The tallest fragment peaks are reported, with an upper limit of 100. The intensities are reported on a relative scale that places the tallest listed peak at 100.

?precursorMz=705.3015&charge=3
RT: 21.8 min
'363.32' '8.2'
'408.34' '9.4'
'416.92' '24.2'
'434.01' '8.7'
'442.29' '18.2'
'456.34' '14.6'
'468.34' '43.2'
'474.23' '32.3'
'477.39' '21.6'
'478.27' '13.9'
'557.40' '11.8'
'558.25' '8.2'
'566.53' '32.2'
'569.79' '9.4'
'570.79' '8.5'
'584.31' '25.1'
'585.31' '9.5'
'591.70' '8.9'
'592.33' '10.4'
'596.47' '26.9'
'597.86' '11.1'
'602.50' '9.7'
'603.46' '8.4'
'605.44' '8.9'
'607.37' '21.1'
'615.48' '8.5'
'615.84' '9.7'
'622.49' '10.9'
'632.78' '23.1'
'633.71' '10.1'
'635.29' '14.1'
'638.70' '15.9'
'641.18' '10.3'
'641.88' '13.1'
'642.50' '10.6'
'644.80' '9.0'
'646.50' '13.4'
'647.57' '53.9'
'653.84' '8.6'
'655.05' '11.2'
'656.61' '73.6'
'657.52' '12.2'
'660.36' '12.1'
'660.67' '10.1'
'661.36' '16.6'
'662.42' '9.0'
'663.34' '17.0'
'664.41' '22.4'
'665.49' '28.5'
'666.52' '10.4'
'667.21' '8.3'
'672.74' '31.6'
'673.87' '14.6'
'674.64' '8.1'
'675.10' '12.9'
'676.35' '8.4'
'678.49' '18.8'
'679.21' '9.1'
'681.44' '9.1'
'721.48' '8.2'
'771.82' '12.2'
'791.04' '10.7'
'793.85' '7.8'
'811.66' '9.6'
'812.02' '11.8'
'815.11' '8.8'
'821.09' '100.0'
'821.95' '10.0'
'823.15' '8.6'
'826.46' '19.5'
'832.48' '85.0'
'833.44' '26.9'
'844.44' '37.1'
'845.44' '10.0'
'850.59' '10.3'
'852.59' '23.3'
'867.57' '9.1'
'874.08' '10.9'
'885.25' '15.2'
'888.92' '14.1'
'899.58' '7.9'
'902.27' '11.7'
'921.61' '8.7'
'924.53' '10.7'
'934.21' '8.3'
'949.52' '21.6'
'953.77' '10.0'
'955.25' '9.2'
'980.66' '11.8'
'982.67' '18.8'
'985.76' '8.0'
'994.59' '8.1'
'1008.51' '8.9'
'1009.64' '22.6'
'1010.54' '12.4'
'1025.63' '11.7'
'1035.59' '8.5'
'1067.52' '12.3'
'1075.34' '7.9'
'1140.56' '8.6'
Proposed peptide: TDEQPQPADGNEPQEDSTR
Chance of being right: 99%
Molecular formula: C83H128N26O39
Monoisotopic mass: 2112.8832 Da
Precursor mass error: -0.2 ppm
Measured neutral mass: 2112.883 Da
Order not fixed by the main ion series: T1-D2, P5-D9, N11-E12, P13-Q14, E15-D16, S17-R19
Fragment assignments:
821.09: y15^2
832.48: y7
474.23: b4
566.53: y10^2
833.44: y7+i
949.52: y17^2
607.37: y5
885.25: y16^2
641.88: b12^2
867.57: b8 or b16-H2O^2
363.32: y3
1075.34: y9

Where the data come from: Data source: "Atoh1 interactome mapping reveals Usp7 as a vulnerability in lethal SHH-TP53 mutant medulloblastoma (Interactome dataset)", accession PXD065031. The sample was obtained from Mus musculus. The study maps the interactome of the proneural transcription factor Atoh1 in Sonic Hedgehog medulloblastoma to find regulators of its stability. Flag-HA tagged Atoh1 complexes were tandem affinity purified from mouse SHH medulloblastoma tumors arising from Atoh1-expressing Ptch1+/- granule neuron progenitors, and the co-purified proteins were identified by mass spectrometry. This identified the deubiquitinase Usp7. The digestion used trypsin. MS/MS on LTQ Orbitrap Velos, fragmentation by CID. Expect fragment mass errors of up to 0.5 m/z.